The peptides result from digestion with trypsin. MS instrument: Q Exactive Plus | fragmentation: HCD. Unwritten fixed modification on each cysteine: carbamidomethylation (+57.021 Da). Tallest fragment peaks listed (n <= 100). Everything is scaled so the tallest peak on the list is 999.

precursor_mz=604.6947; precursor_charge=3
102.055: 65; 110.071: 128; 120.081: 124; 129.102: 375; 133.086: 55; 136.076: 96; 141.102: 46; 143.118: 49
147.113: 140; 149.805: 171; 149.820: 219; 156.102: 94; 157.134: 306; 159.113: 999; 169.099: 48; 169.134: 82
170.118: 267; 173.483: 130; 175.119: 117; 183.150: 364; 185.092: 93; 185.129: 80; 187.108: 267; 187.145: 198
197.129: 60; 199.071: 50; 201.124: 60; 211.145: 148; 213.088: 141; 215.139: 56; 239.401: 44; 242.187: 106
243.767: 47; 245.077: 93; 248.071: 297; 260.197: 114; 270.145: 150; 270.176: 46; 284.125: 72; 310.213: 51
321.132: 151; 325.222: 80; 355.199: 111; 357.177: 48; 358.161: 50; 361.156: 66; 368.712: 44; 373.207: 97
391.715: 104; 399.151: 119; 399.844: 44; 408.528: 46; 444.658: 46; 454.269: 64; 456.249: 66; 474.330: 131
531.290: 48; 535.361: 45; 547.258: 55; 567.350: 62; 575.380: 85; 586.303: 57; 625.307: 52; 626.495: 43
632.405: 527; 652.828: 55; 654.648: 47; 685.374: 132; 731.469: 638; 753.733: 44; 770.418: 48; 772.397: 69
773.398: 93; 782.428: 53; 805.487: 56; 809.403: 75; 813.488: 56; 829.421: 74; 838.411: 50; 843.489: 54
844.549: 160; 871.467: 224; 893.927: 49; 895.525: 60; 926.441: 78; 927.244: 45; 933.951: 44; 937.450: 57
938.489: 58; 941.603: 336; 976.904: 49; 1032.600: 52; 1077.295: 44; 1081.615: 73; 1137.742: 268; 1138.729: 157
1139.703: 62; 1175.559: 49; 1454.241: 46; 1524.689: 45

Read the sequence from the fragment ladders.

Precursor record: m/z 604.6947 | charge 3+ | neutral mass 1811.062 Da.

From a start of water plus a proton (19.018), the y ions read from the C-terminal end:
y1 147.113: +128.095 = K
y2 260.197: +113.084 = L/I
y(n) 474.330: +214.133 = a gap, perhaps L/I + T
y(n) 575.380: +101.050 = T
y(n) 632.405: +57.025 = G
y(n) 731.469: +99.064 = V
y(n) 844.549: +113.080 = L/I
y(n) 941.603: +97.054 = P
y(n) 1137.742: +196.139 = a gap, perhaps P + V
Whole peptide (MH+) minus the last y ion: 674.33 = unidentified residues

b series read N-terminus first; origin at a proton (1.007):
b2 187.108: +186.101 = a gap, perhaps S + V
b(n) 547.258: +360.150 = unidentified residues
b(n) 772.397: +225.139 = a gap, perhaps K + P
b(n) 871.467: +99.070 = V
b(n) 1081.615: +210.148 = a gap, perhaps L/I + P

Joining the ladders at b 547.258 and y 1137.742: 128.08 = K
Joining the ladders at b 772.397 and y 1137.742: 97.06 = P

Together the steps give <gap 186.101><gap 360.150>KPVPLVGT<gap 214.133>LK, with each open stretch written as its mass. Each L may be isoleucine.

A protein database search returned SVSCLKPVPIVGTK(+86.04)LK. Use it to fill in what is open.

- SV: calculated 186.100, observed 186.101
- SC(+57.02)L: calculated 360.147, observed 360.150
- K(+86.04): calculated 214.132, observed 214.133
Its calculated mass is 1811.059 Da, and the precursor gives 1811.062.

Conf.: 90%
Peak identities:
| m/z | ion |
|---|---|
| 159.113 | a2 |
| 731.469 | y6 |
| 632.405 | y5 |
| 129.102 | y1-H2O |
| 941.603 | y8 |
| 1137.742 | y10 |
| 187.108 | b2 |
| 871.467 | b8 |
| 844.549 | y7 |
| 147.113 | y1 |
| 474.330 | y3 |
| 260.197 | y2 |
| 355.199 | internal GTK(+86.04)-H2O |
| 242.187 | y2-H2O |
| 373.207 | internal GTK(+86.04) |
| 575.380 | y4 |
| 325.222 | internal KPV |
| 1081.615 | b10 |
| 772.397 | b7 |
| 361.156 | internal SCL |
| 813.488 | y14++ |
| 547.258 | b5 |
| 310.213 | internal VPI |
| 169.099 | b2-H2O |